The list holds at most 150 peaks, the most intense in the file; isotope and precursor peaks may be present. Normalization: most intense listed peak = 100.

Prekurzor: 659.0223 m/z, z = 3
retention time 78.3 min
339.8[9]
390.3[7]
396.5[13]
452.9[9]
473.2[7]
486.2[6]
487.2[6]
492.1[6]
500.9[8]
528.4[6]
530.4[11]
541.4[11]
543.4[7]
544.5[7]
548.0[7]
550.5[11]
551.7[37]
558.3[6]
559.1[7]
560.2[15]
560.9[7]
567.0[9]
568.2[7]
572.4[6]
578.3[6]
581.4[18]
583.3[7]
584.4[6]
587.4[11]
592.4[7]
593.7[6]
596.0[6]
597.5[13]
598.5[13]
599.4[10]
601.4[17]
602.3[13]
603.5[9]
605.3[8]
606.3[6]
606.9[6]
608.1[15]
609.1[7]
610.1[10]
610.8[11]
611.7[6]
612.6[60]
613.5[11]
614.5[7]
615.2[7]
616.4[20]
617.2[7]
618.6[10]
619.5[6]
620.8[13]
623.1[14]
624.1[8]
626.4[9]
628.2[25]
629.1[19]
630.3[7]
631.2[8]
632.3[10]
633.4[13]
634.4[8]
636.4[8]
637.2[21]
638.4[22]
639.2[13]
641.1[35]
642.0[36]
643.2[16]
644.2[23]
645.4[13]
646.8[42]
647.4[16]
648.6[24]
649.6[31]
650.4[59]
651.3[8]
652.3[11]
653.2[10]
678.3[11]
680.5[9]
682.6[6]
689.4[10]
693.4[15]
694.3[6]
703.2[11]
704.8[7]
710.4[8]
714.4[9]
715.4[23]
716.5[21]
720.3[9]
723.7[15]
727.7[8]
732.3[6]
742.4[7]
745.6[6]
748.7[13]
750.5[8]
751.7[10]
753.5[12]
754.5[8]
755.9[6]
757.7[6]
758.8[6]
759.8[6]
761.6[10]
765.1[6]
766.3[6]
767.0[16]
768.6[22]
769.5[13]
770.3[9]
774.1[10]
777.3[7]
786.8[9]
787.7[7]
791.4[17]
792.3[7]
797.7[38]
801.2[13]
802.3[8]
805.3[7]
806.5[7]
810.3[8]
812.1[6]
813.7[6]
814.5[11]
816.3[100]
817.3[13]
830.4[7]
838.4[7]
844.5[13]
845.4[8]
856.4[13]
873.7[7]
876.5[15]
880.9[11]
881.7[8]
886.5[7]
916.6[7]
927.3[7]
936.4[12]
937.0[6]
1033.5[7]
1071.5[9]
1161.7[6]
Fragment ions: 816.3 b15++; 642.0 b11++; 649.6 y12++; 791.4 b7; 723.7 b12++; 693.4 y7; 560.2 b10++; 856.4 y8; 396.5 b7++; 678.3 b6; 530.4 y6; 541.4 b5; 761.6 y14++; 339.8 b6++; 452.9 b8++; 1071.5 y10; 792.3 b7 iso1; 694.3 y7 iso1
Possible identities: {"RPSLSHLLSQYYGAGVAR": "very strong, 99%"}
Intensity explained: 18% | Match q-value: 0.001 | Protein match: N-acetylmuramoyl-L-alanine amidase (PGLYRP2, Q96PD5) | Species: Homo sapiens | Measured neutral mass: 1974.045 Da | Specificity: one end was not made by the enzyme

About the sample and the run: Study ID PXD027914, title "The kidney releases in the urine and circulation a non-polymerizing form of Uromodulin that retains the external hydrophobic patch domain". This sample is of Homo sapiens origin. The sample: method: Orbitrap Fusion Lumos, trypsin digest, CID. Proteolysis was carried out with trypsin. Dissociation method: CID. Fragments were measured at unit resolution, so match them within 0.5 m/z.